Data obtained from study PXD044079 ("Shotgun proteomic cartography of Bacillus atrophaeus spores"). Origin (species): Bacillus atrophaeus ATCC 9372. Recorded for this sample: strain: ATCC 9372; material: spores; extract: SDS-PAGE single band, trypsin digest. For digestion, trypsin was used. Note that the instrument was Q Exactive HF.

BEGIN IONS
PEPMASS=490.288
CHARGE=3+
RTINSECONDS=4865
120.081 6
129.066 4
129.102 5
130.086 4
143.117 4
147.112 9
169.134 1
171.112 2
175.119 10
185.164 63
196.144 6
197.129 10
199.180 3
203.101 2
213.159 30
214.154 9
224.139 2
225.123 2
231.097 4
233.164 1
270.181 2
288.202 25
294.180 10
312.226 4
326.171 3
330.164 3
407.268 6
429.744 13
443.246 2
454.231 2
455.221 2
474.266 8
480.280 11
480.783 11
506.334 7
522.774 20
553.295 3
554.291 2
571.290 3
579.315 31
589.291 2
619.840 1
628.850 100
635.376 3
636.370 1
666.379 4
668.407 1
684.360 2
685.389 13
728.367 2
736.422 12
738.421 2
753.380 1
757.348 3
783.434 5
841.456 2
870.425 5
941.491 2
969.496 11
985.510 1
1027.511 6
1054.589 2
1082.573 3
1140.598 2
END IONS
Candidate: VIVLGEIRDGELR
Estimated probability: 0.99
Next best: -
Elemental formula: C64H113N19O20
Calculated mass: 1467.8409 Da
Share of listed intensity explained: 64%
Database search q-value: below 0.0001
Species: Bacillus atrophaeus
Peak assignments:
628.850: y11^2
185.164: a2
579.315: y10^2
213.159: b2
288.202: y2
522.774: y9^2
685.389: y12^2
429.744: y7^2
175.119: y1
474.266: y4
1027.511: y9-NH3
312.226: b3
143.117: int. LG-CO
728.367: y6-NH3
589.291: y5
171.112: int. LG
270.181: int. VLG
841.456: y7-NH3
1140.598: y10-NH3
619.840: y11-H2O^2